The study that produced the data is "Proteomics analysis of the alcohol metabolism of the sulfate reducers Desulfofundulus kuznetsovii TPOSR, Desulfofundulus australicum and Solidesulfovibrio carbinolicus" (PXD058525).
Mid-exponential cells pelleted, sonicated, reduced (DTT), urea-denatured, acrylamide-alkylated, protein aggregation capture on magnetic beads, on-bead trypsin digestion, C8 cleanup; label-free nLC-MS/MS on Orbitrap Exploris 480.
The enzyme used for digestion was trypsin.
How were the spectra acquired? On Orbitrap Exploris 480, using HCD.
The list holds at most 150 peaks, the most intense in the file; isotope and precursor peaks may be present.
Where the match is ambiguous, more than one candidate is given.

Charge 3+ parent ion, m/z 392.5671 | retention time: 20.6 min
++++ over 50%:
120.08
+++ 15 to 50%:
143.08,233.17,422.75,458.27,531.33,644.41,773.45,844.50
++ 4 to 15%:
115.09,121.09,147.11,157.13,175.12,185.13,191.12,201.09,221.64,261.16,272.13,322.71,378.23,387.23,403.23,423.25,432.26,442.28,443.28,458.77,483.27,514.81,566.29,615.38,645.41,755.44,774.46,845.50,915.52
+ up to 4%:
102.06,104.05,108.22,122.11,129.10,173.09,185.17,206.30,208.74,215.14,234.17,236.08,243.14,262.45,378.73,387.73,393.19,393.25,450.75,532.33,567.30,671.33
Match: FLAAEIVREK (confidence 99%)
PTMs: none
Formula: C54H90N14O15
Calculated mass: 1174.6710 Da
Error: +7.2 ppm
Bonds covered: 8 of 9
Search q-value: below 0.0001
Protein match: GTPase Era (era, A0A4P6HPZ0)
Protein positions: 197-206
Order not fixed by the main ion series: R8-E9
Assignments: 102.06: immonium E, 115.09: int AA-28, 120.08: immonium F, 121.09: immonium F 13C, 129.10: y1-18, 143.08: int AA, 147.11: y1, 157.13: int LA-28, 173.09: int AE-28, 185.13: int LA, 201.09: int AE, 215.14: int EI-28, 233.17: a2, 234.17: a2 13C, 243.14: int EI, 261.16: b2, 272.13: int AAE, 322.71: y5(2+), 378.23: y6-18(2+), 378.73: y6-18(2+) 13C, 387.23: y6(2+), 387.73: y6(2+) 13C, 403.23: b4, 422.75: y7(2+), 423.25: y7(2+) 13C, 432.26: y3, 458.27: y8(2+), 458.77: y8(2+) 13C, 514.81: y9(2+), 531.33: y4, 644.41: y5, 645.41: y5 13C, 755.44: y6-18, 773.45: y6, 774.46: y6 13C, 844.50: y7, 845.50: y7 13C, 915.52: y8